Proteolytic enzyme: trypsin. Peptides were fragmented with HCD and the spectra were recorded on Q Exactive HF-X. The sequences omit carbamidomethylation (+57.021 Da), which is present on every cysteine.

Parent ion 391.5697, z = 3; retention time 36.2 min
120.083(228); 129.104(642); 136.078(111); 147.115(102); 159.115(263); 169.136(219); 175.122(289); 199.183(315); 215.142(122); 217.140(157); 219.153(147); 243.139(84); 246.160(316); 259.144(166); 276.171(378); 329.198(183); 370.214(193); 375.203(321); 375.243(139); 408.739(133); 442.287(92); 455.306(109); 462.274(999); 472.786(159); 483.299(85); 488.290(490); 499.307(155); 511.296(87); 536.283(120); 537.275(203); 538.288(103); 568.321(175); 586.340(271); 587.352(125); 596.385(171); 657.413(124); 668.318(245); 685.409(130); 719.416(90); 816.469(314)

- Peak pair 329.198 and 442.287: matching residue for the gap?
  The residue matching the gap of 113.089 is leucine or isoleucine (L/I), residue mass 113.084.

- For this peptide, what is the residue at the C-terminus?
  Residue: arginine (R).

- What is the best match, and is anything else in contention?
  RTAIGSVIEAR
Posterior probability: 99%

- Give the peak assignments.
  488.290: y4+ | 375.203: y3+ | 246.160: y2+ | 175.122: y1+ | 586.340: b6+ | 329.198: b3+ | 499.307: b5+ | 685.409: b7+ | 657.413: a7+ | 442.287: b4+
Probably mixed in: LIKPSGISVTR/3 at m/z 390.92, with 276.171: y2+ | 375.243: y3+ | 462.274: y4+ | 596.385: b6+ | 719.416: y7+ | 816.469: y8+